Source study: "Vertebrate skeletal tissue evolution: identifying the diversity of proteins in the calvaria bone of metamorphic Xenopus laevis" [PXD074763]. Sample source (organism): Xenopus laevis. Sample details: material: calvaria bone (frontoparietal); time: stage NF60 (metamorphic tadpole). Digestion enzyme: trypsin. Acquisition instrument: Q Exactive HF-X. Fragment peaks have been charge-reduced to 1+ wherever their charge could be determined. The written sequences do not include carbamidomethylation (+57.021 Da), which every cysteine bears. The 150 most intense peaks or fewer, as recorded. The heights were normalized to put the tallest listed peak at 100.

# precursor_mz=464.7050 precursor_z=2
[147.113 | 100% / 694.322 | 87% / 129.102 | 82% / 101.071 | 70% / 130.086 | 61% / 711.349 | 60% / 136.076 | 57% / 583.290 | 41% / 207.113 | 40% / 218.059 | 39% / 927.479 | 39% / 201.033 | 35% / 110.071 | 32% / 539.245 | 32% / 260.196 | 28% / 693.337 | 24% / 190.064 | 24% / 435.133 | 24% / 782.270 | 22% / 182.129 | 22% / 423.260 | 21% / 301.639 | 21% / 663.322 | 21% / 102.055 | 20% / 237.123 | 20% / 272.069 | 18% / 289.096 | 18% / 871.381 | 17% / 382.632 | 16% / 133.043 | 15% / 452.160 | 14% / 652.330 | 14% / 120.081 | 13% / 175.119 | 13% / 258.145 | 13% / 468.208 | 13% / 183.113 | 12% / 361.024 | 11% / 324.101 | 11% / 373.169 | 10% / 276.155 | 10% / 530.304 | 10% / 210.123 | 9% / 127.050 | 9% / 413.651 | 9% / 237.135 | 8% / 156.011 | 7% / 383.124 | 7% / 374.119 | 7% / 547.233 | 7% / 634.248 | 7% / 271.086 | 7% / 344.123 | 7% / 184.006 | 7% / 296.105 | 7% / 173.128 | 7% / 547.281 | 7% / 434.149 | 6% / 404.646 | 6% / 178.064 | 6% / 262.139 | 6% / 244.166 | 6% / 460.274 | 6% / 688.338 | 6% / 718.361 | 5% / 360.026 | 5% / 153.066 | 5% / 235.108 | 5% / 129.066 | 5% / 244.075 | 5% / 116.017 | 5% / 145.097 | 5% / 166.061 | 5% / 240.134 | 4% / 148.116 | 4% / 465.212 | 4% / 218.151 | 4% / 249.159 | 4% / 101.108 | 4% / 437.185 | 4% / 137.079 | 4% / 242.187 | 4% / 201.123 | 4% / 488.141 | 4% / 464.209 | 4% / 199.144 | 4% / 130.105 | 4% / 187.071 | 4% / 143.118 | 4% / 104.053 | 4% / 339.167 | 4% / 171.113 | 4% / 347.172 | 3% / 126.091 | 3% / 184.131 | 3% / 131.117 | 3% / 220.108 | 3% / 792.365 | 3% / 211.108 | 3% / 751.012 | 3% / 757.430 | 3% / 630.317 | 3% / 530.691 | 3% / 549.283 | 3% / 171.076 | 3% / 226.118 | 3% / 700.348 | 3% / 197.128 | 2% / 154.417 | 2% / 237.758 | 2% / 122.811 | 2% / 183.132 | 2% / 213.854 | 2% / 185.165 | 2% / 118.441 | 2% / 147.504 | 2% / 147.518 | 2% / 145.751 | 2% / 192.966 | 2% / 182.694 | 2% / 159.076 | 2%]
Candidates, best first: {"GCQCYLK": "99%"}
Chemical formula: C38H61N11O12S2 | Intensity explained: 47% | Neutral mass: 927.395 Da | Order not fixed by the main ion series: none
Assigned peaks: 101.07 is immonium Q, 101.11 is immonium K, 129.10 is y1-18, 130.09 is y1-17, 130.11 is y1-18 M+1, 133.04 is immonium C(cam), 136.08 is immonium Y, 137.08 is immonium Y M+1, 147.11 is y1, 148.12 is y1 M+1, 190.06 is a2, 218.06 is b2, 242.19 is y2-18, 260.20 is y2, 423.26 is y3, 437.19 is internal CYL, 452.16 is internal QCY, 488.14 is b4-18, 583.29 is y4, 694.32 is y5-17, 711.35 is y5, 871.38 is y6